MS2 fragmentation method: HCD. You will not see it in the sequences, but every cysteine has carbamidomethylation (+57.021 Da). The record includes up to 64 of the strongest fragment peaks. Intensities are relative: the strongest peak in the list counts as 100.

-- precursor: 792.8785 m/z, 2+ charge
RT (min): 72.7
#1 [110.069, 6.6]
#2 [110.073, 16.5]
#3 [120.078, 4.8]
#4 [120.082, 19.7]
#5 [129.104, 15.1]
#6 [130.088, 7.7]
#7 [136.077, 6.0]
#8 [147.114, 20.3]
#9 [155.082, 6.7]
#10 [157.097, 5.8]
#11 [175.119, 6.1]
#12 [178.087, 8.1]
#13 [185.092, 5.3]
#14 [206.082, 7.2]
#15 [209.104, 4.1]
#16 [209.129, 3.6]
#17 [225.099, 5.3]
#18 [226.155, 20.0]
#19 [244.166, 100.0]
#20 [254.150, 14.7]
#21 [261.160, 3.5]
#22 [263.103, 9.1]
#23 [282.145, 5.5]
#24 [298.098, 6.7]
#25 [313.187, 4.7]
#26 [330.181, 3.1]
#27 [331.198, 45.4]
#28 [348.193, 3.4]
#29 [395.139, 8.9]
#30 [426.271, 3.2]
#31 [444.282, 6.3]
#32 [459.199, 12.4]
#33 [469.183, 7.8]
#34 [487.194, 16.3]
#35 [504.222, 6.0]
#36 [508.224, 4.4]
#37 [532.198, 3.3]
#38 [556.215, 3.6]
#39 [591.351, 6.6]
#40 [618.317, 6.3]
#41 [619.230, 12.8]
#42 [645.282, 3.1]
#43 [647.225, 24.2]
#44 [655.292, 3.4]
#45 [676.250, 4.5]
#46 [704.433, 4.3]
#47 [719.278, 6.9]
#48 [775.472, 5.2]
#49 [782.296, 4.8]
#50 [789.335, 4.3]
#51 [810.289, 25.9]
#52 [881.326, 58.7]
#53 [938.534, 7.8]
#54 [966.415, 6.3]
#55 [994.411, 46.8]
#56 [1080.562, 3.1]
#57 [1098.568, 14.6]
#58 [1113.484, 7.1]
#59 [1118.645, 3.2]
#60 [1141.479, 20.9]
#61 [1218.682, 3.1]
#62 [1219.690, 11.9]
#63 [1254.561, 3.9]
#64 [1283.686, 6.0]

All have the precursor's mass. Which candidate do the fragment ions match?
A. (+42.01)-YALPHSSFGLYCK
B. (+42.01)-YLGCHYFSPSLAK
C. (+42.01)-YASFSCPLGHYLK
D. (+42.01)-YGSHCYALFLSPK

(+42.01)-YGSHCYALFLSPK (D).

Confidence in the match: very strong
Assigned peaks: 110.073: H immonium; 120.082: F immonium; 129.104: y1-18; 130.088: y1-17; 136.077: Y immonium; 147.114: y1; 157.097: int SP-28; 178.087: a1; 185.092: int SP; 206.082: b1; 225.099: int SH; 226.155: y2-18; 244.166: y2; 261.160: int LF; 263.103: b2; 298.098: int HC; 313.187: y3-18; 331.198: y3; 348.193: int YAL; 395.139: int CYA; 426.271: y4-18; 444.282: y4; 459.199: a4; 469.183: b4-18; 487.194: b4; 508.224: int CYAL; 532.198: int HCYA; 591.351: y5; 618.317: y10^2; 619.230: a5; 647.225: b5; 704.433: y6; 775.472: y7; 782.296: a6; 810.289: b6; 881.326: b7; 938.534: y8; 966.415: a8; 994.411: b8; 1080.562: y9-18; 1098.568: y9; 1113.484: a9; 1141.479: b9; 1254.561: b10